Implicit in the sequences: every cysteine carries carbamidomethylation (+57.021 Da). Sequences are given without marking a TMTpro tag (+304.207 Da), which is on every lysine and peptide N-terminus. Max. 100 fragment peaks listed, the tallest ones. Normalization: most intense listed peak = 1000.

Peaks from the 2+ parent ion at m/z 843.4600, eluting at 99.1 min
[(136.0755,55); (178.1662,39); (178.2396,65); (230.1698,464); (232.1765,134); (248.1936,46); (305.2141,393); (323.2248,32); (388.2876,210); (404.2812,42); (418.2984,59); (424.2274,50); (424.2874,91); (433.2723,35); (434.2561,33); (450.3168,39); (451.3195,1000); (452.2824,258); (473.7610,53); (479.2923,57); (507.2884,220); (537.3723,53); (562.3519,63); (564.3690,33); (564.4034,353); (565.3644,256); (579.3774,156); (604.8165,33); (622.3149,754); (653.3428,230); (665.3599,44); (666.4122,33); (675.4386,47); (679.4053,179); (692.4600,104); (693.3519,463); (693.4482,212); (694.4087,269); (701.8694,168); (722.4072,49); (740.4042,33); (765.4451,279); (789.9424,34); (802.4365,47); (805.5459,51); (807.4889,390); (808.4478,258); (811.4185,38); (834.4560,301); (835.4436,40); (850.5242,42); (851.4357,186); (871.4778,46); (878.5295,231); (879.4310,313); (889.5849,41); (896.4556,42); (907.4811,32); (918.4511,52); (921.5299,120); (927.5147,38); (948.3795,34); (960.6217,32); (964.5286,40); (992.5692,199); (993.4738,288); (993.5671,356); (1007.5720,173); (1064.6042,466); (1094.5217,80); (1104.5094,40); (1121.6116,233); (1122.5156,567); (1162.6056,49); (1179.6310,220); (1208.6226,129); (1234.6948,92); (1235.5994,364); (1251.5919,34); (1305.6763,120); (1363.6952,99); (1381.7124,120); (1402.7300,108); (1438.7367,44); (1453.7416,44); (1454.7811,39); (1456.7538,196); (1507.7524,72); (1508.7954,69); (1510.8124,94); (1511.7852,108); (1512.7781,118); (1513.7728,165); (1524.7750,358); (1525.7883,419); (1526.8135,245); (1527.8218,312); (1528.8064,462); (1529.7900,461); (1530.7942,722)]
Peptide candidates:
- W[Oxidation]DAWNELK - 90%
PTMs: oxidation on W1; Monoisotopic mass: 1684.9070 Da; Precursor mass error: -0.9 ppm; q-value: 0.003; Source protein: Acyl-CoA-binding protein (DBI, P07108); Protein's organism: Homo sapiens; Measured neutral mass: 1684.905 Da
Identified fragments: 305.2141 -> cleaved tag, 451.3195 -> y_1+, 479.2923 -> a_1+, 507.2884 -> b_1+, 564.4034 -> y_2+, 622.3149 -> b_2+, 665.3599 -> a_3+, 675.4386 -> y_3-H2O+, 693.3519 -> b_3+, 693.4482 -> y_3+, 807.4889 -> y_4+, 834.4560 -> prec-H2O++, 851.4357 -> a_4+, 879.4310 -> b_4+, 993.4738 -> b_5+, 993.5671 -> y_5+, 1064.6042 -> y_6+, 1094.5217 -> a_6+, 1104.5094 -> b_6-H2O+, 1122.5156 -> b_6+, 1162.6056 -> y_7-NH3+, 1179.6310 -> y_7+, 1235.5994 -> b_7+

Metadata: Source species: Homo sapiens. Recorded for this sample: strain: GSC456; material: glioblastoma stem cells; health: glioblastoma; fraction: 04. The enzyme used for digestion was trypsin. Instrument: Orbitrap Fusion Lumos, HCD.